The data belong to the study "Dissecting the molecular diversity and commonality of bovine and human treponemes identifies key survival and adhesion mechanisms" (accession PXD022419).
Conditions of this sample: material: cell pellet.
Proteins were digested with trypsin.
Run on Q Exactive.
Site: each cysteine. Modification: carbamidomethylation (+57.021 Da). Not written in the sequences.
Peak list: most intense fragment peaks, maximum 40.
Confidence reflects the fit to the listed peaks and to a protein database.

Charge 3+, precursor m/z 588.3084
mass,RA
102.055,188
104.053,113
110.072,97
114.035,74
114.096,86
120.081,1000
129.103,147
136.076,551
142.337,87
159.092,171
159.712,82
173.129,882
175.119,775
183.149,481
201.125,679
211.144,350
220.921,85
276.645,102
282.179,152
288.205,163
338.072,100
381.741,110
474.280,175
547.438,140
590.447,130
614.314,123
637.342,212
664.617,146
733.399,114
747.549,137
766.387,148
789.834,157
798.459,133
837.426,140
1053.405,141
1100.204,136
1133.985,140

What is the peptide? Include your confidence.
- SLLPLAEDSAEYWLR	very strong, 99%

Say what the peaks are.
y1+ 175.119; y2+ 288.205; y3+ 474.280; y4+ 637.342; y5+ 766.387; y6+ 837.426; b2+ 201.125; a2+ 173.129; internal-LP-CO 183.149; internal-LP 211.144; E immonium 102.055; Y immonium 136.076; W immonium 159.092

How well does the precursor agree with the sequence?
The calculated m/z comes out at 588.3052, for an error of +5.5 ppm.

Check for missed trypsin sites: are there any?
Zero.

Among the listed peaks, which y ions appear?
y1, y2, y3, y4, y5 and y6.

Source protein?
Uncharacterized protein (HMPREF9195_02346, A0AA87NNN9, Treponema medium), residues 41 to 55.